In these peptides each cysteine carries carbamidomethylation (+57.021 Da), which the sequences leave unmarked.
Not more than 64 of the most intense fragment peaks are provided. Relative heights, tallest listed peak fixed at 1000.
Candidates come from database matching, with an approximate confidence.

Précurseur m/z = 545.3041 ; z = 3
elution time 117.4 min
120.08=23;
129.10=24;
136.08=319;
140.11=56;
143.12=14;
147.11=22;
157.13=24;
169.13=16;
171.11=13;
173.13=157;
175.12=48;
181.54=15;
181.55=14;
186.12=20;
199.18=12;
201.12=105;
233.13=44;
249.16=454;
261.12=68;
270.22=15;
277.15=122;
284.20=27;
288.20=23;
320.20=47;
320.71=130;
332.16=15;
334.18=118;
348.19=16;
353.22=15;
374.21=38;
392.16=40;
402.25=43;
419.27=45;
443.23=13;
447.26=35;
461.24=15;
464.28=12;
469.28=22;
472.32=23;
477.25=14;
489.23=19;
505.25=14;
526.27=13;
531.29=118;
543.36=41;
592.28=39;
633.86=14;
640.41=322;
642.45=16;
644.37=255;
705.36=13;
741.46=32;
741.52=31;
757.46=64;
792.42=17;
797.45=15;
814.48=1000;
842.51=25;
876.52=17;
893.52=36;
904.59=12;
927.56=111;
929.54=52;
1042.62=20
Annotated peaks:
mz,ion
175.12,y1 +R
288.20,y2 +L
472.32,y3 +K[Propionyl]
543.36,y4 +A
640.41,y5 +P
320.71,y5^2
741.46,y6 +T
842.51,y7 +T
929.54,y8 +S
1042.62,y9 +I
201.12,b2 +TV
332.16,b3 +M
592.28,b5 +PY
705.36,b6 +I
173.13,a2
353.22,internal-PAK[Propionyl]
374.21,internal-PYI
392.16,internal-MPY
461.24,internal-PYIS
505.25,internal-MPYI
136.08,Y immonium
Interpretation: TVMPYISTTPAK[Propionyl]LR (confidence 0.90)
Modifications: propionylation on K12
Chemical formula: C74H124N18O21S
Precursor mass error: -0.3 ppm
Explained intensity: 32%
Backbone bonds with an ion: 11 of 13
Protein match: Integrin beta-1 (ITGB1, P05556)
Position in protein: 191-204
Taxon: Homo sapiens
Neutral mass: 1632.890 Da

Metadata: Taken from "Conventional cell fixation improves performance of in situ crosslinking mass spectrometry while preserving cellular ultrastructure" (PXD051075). Organisms in this study: Escherichia coli and Homo sapiens. Sample details: strain: A549; material: cells; treatment: 4% formaldehyde fixation; dose: 1 mM labeling reagent; time: 30 min labeling; medium: Ham's F-12K with 10% FBS. Proteins were digested with trypsin. Instrument and fragmentation method: Orbitrap Eclipse, HCD.